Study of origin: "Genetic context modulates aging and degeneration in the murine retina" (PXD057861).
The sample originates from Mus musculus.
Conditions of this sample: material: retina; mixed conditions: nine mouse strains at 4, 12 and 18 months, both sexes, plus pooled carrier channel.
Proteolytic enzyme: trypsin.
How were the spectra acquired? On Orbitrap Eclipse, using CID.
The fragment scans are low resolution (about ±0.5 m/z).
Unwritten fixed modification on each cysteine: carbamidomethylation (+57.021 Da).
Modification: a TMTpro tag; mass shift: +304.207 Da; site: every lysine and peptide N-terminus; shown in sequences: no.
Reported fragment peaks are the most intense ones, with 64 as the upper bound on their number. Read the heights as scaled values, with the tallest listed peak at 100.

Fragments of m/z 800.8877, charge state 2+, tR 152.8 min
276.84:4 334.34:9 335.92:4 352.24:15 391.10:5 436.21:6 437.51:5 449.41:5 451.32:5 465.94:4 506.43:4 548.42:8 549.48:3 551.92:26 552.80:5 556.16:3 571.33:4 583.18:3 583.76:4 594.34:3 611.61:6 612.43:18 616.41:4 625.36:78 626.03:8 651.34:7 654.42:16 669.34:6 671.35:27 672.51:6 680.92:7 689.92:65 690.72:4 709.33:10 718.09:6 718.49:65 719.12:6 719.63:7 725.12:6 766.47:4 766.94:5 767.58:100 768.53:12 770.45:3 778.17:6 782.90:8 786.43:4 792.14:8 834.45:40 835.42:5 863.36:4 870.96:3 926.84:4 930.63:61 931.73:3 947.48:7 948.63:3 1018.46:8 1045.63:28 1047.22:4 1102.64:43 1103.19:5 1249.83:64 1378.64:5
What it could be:
  MFAIYDGFEGF [99%]
Elemental formula: C71[13C]7H106N12[15N]2O20S | Matched intensity: 51% | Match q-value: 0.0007 | From protein: ATP-dependent 6-phosphofructokinase, platelet type (Pfkp, Q9WUA3) | Position in protein: 442-452 | Termini: one end was not made by the enzyme
Assignments: y3-18 (334.34), y3 (352.24), b1 (436.21), b3 (654.42), y6 (671.35), y6+i (672.51), b4 (767.58), b4+i (768.53), precursor-18(2+) (792.14), y7 (834.45), y7+i (835.42), b5 (930.63), b5+i (931.73), y8 (947.48), y8+i (948.63), y9 (1018.46), b6 (1045.63), b7 (1102.64), b8 (1249.83), b9 (1378.64)